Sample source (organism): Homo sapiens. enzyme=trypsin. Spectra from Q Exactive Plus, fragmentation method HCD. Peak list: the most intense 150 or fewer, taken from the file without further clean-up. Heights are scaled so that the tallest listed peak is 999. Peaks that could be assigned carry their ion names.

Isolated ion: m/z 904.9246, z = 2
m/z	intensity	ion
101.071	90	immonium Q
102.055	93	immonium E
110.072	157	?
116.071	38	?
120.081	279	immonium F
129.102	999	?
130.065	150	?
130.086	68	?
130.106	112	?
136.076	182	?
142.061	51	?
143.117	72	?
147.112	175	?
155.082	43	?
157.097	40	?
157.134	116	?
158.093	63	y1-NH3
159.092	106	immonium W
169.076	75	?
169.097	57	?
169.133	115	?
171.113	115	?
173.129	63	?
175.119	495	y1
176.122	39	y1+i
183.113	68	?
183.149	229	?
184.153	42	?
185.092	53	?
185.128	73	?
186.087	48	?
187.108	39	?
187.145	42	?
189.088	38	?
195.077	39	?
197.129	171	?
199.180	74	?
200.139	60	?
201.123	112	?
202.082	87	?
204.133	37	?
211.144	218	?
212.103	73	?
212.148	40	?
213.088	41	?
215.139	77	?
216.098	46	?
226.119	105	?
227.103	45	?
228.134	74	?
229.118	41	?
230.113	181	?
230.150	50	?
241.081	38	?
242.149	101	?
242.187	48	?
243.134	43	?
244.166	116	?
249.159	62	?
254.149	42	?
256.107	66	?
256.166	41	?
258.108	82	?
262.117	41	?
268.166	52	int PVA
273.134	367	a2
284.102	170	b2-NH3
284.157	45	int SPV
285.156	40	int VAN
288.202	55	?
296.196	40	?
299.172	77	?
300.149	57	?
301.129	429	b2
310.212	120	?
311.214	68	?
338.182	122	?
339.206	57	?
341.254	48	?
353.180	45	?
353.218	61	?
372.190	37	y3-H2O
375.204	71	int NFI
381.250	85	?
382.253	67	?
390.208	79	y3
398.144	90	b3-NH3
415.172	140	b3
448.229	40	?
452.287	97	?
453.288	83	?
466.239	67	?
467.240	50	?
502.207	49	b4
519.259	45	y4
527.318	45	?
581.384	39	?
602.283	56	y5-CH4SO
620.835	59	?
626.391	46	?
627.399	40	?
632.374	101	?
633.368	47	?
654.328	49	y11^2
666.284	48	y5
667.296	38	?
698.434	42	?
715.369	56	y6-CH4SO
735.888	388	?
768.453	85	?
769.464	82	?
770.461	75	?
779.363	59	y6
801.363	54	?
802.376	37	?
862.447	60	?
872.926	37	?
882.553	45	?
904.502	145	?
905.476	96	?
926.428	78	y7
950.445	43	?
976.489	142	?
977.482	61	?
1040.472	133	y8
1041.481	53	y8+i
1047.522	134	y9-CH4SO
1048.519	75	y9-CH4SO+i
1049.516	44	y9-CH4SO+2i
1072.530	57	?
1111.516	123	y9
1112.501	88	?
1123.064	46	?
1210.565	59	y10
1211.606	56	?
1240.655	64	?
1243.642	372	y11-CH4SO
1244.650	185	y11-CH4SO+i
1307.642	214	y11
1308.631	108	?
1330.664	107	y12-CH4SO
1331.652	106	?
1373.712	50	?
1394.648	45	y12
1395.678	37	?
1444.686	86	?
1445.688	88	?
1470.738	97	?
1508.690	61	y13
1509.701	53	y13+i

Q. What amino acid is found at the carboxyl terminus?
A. Arginine, written R.

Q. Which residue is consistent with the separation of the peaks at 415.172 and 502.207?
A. Difference 87.035, in line with serine (S) (residue mass 87.032).

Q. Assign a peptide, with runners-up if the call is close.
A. {"NWNSPVANFIM(+15.99)ESQR": 0.99}

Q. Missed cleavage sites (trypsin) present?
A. Missed cleavages: none.

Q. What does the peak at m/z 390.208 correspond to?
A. m/z 390.208 is identified as y3, representing the last 3 residues (SQR), charge 1+.

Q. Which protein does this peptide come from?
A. Aspartate--tRNA ligase, mitochondrial (DARS2, Q6PI48), residues 409 to 423.